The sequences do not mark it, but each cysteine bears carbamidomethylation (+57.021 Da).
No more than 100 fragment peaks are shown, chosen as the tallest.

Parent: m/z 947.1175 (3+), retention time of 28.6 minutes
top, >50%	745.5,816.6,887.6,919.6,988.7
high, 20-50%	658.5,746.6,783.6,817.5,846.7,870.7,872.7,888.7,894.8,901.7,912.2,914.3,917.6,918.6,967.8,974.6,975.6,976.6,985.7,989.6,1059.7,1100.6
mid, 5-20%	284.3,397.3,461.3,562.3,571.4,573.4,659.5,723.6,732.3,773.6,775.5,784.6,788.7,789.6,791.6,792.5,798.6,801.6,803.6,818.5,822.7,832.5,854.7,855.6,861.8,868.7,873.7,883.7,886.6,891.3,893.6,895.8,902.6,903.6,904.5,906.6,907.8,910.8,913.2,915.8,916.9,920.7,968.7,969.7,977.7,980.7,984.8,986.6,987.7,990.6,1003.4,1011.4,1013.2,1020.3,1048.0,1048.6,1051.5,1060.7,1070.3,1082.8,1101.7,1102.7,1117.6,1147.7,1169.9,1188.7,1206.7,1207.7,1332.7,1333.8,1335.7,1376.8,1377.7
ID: EK(+8.01)LCYVALDFEQEM(+15.99)ATAASSSSLEK(+8.01) (high, 99%)
Chemical formula: C108[13C]12H191N25[15N]4O45S2
Calculated mass: 2838.3274 Da
Precursor error: +1.1 ppm
Matched intensity: 45%
Cleavages seen: 15 of 24
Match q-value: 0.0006
Neutral mass: 2838.331 Da
Stretches of unproven order: E1-V6, F10-E11, S21-L23, E24-K25
What each peak is:
y8: 816.6
y7: 745.5
y10: 988.7
y9: 887.6
y18-H2O^2+: 975.6
y11: 1059.7
y9 M+1: 888.7
b8: 985.7
y6: 658.5
b6-H2O: 783.6
y10 M+1: 989.6
y7 M+1: 746.6
y16^2+: 870.7
b7: 872.7
y11 M+1: 1060.7
b6: 801.6
y19^2+: 1020.3
y12: 1206.7
b14^2+: 891.3
b6-H2O M+1: 784.6
y13: 1335.7
y5: 571.4
y12 M+1: 1207.7
b7 M+1: 873.7
y6 M+1: 659.5
y18^2+: 984.8
b11: 1376.8
a6: 773.6
b8 M+1: 986.6
y2: 284.3
b11 M+1: 1377.7

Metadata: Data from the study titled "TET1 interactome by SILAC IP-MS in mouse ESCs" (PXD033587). Species sampled: Mus musculus. Sample details: material: embryonic stem cells; silac mix: empty vector IP (light) vs Tet1 FLAG IP (heavy). Proteins were cut into peptides with trypsin. Acquired on LTQ Orbitrap Velos with CID. Fragment masses are of low resolution, good to about 0.5 m/z.